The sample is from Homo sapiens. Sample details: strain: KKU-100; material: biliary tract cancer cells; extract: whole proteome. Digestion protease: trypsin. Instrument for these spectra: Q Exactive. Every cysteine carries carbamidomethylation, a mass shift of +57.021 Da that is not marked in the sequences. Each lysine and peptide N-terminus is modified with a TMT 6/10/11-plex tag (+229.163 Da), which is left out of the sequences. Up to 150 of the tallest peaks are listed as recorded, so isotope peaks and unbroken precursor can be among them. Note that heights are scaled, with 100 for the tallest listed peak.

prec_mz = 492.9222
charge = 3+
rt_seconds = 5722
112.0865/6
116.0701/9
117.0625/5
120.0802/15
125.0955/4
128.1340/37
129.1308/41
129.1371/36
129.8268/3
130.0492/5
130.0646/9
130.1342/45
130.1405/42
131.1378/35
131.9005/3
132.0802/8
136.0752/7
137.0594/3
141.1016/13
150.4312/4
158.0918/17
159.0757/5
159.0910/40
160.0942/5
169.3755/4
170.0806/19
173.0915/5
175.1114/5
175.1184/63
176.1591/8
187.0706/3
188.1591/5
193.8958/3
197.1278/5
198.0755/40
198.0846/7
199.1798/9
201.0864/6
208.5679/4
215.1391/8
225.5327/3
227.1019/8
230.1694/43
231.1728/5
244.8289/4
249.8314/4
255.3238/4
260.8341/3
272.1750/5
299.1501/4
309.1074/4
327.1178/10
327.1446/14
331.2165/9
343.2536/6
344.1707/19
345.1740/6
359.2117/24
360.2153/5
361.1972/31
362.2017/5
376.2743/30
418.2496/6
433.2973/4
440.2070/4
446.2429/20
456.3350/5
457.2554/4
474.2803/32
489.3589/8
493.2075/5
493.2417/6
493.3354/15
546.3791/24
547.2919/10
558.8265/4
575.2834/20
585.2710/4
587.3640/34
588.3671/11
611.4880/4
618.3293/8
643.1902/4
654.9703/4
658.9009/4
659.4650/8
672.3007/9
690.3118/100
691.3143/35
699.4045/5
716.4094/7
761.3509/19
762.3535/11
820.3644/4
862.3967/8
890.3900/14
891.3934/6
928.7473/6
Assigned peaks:
175.1184: y1+
361.1972: y2+
474.2803: y3+
587.3640: y4+
716.4094: y5+
359.2117: b1+
446.2429: b2+
575.2834: b3+
690.3118: b4+
761.3509: b5+
890.3900: b6+
158.0918: y1-NH3+
344.1707: y2-NH3+
457.2554: y3-NH3+
672.3007: b4-H2O+
331.2165: a1+
418.2496: a2+
547.2919: a3+
862.3967: a6+
159.0757: DA-CO internal
173.0915: AE-CO internal
187.0706: DA internal
201.0864: AE internal
112.0865: immonium R-NH3
159.0910: immonium W
230.1694: tag ion
128.1340: reporter
129.1308: reporter
129.1371: reporter
130.1342: reporter
130.1405: reporter
131.1378: reporter
160.0942: immonium W 13C
231.1728: tag ion 13C
345.1740: y2-NH3+ 13C
360.2153: b1+ 13C
362.2017: y2+ 13C
588.3671: y4+ 13C
691.3143: b4+ 13C
762.3535: b5+ 13C
891.3934: b6+ 13C
Candidate sequences:
1. ESEDAELLWR (confidence 0.99)
Elemental formula: C62[13C]4H102N15[15N]O22; Monoisotopic mass: 1475.7459 Da; Matched intensity: 67%; Backbone bonds with an ion: 9 of 9; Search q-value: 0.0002; Protein's organism: Homo sapiens; Precursor neutral mass: 1475.745 Da; Residues whose order the peaks leave open: none